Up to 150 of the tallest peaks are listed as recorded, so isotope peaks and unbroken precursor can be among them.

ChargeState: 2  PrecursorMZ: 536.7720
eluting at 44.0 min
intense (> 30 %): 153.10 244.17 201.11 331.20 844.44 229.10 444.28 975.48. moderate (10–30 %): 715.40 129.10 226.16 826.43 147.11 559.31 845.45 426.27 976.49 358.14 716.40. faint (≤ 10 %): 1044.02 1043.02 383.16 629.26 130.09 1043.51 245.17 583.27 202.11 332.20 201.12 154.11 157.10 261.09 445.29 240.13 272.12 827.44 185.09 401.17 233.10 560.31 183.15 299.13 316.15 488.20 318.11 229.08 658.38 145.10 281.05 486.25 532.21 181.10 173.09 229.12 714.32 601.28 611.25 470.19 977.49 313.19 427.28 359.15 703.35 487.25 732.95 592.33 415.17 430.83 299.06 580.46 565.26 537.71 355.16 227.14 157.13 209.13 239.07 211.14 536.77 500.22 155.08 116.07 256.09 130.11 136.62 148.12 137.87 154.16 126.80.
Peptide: PMEGVDISPK (99%)
Bonds covered: 9 of 9
Protein: Peptidyl-prolyl cis-trans isomerase FKBP4 (FKBP4, Q02790)
Order not fixed by the main ion series: none
Fragment ions:
129.10: y1-H2O
130.09: y1-NH3
130.11: y1-H2O+i
147.11: y1
148.12: y1+i
157.10: int(GV)
185.09: int(SP)
201.11: a2
201.12: int(IS)
202.11: a2+i
226.16: y2-H2O
227.14: y2-NH3
229.10: b2
233.10: int(ME-CO)
244.17: y2
245.17: y2+i
261.09: int(ME)
272.12: int(GVD)
313.19: y3-H2O
316.15: int(DIS)
318.11: int(MEG)
331.20: y3
332.20: y3+i
358.14: b3
401.17: int(EGVD)
415.17: b4
426.27: y4-H2O
427.28: y4-H2O+i
444.28: y4
445.29: y4+i
536.77: prec²⁺
559.31: y5
560.31: y5+i
611.25: b6-H2O
629.26: b6
658.38: y6
715.40: y7
716.40: y7+i
826.43: y8-H2O
827.44: y8-H2O+i
844.44: y8
845.45: y8+i
975.48: y9
976.49: y9+i
977.49: y9+2i

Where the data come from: Sample organism: Homo sapiens. Ions fragmented via HCD.